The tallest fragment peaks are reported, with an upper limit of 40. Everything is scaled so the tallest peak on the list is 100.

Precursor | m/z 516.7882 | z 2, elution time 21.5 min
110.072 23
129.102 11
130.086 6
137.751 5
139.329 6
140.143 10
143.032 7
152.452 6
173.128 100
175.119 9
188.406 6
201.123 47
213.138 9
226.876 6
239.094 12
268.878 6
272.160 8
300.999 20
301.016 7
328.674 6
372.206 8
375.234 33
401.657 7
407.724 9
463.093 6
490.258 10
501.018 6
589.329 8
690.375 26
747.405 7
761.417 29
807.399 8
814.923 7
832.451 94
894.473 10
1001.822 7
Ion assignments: [(175.119, "y1 +R"), (375.234, "y2 +K[Lactyl]"), (490.258, "y3 +D"), (589.329, "y4 +V"), (690.375, "y5 +T"), (761.417, "y6 +A"), (832.451, "y7 +A"), (201.123, "b2 +TV"), (272.160, "b3 +A"), (372.206, "y6-H2O 2+"), (407.724, "y7-H2O 2+"), (173.128, "a2")]
Proposed sequence: TVAATVDK[Lactyl]R (90%)
Modifications: lactylation on K8
Molecular formula: C43H77N13O16
Explained intensity: 65%
Bonds covered: 7 of 8
From protein: 60S ribosomal protein L36 (LOC113218282, A0A6J1TS79)
Position in protein: 25-33
Neutral mass: 1031.562 Da
Order not shown by the fragments: T1-V2

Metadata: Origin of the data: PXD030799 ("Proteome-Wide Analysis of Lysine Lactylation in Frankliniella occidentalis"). The sample comes from Frankliniella sp. BIOUG14947-G11. Survey of lysine lactylation across the proteome of the western flower thrips, a vector of plant viruses. Whole thrips proteins were digested and lactylated peptides were enriched with an anti-lactyllysine antibody; there are no experimental groups. Experimental condition: material: whole insect; extract: anti-lactyllysine immunoaffinity enrichment. Cleavage enzyme: trypsin. These are HCD spectra acquired on Q Exactive HF.